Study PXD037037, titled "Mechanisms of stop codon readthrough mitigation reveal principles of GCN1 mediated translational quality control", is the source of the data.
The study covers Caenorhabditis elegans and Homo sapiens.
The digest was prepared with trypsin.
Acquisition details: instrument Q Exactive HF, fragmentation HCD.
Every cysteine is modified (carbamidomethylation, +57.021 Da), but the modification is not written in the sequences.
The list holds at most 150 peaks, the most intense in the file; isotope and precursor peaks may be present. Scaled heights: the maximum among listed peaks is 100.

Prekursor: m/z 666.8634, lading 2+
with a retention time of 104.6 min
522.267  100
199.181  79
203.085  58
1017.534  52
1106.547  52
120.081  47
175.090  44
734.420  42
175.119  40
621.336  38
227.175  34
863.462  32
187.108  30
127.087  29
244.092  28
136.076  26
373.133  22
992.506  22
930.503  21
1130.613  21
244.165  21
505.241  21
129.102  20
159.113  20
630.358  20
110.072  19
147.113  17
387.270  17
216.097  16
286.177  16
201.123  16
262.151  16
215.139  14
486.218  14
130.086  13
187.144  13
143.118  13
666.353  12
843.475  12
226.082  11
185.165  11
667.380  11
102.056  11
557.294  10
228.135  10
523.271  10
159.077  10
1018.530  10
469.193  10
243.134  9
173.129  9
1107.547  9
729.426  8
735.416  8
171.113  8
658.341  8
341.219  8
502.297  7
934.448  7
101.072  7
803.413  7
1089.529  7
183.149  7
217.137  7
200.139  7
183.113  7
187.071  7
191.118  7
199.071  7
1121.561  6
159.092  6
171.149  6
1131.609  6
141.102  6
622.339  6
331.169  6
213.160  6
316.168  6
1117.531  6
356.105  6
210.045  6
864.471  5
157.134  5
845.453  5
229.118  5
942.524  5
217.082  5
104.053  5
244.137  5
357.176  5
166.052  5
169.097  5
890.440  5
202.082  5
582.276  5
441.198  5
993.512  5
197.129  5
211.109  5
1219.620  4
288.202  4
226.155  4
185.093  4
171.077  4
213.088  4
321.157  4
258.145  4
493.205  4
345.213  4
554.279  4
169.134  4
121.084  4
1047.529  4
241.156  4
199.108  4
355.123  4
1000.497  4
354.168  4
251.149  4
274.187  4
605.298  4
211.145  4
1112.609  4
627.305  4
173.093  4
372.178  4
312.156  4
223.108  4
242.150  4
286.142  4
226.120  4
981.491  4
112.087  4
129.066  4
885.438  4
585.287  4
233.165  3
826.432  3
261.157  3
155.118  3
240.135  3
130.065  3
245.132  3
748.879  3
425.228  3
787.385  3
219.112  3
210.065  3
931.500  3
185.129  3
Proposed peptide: LLNEELVPSYR
Confidence: confident
Elemental formula: C60H97N15O19
Mass error: +2.8 ppm
Explained intensity: 36%
Protein's organism: Caenorhabditis elegans
Precursor neutral mass: 1331.712 Da
Peak labels:
522.267: y4
199.181: a2
1106.547: y9
734.420: y6
175.119: y1
621.336: y5
227.175: b2
863.462: y7
136.076: imm. Y
373.133: int NEE
992.506: y8
505.241: y4-NH3
486.218: int LNEE
102.056: imm. E
523.271: y4 isotope
1107.547: y9 isotope
735.416: y6 isotope
341.219: b3
1089.529: y9-NH3
622.339: y5 isotope
864.471: y7 isotope
845.453: y7-H2O
357.176: int LNE
582.276: b5-NH3
993.512: y8 isotope
321.157: y2-NH3
355.123: int NEE-H2O
354.168: int EEL-H2O
372.178: int EEL
112.087: imm. R-NH3